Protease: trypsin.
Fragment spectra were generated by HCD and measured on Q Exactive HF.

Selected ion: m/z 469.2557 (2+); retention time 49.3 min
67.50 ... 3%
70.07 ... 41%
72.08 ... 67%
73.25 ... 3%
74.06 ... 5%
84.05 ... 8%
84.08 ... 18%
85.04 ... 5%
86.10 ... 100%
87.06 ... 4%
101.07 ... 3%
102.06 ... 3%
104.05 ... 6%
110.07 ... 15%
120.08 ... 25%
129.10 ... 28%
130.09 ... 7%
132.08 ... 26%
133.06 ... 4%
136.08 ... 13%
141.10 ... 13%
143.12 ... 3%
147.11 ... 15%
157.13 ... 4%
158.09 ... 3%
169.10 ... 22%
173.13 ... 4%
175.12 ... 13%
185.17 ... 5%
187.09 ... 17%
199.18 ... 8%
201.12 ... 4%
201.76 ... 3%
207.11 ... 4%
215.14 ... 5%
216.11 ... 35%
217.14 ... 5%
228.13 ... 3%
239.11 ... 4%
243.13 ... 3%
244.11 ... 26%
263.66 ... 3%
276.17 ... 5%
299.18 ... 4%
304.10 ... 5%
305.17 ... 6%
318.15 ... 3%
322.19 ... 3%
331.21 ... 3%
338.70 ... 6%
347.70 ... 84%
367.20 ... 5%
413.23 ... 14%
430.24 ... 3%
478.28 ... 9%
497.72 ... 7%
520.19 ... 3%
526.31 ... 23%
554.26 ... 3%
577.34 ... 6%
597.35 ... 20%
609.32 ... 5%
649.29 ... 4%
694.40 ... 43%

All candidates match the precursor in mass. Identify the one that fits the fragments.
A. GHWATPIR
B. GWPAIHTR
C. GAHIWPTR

Answer: B (GWPAIHTR). The counts of b and y ions that match are 1 for A, 10 for B and 2 for C.

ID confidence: high
Matched peaks:
y1+: 175.12
y2+: 276.17
y3+: 413.23
y4+: 526.31
y4++: 263.66
y5+: 597.35
y5++: 299.18
y6+: 694.40
y6++: 347.70
b2+: 244.11
y1-NH3+: 158.09
y6-H2O++: 338.70
a2+: 216.11
internal-PA-CO: 141.10
internal-PA: 169.10
internal-HT: 239.11
internal-AIH: 322.19
imm(P): 70.07
imm(T): 74.06
imm(L/I): 86.10
imm(H): 110.07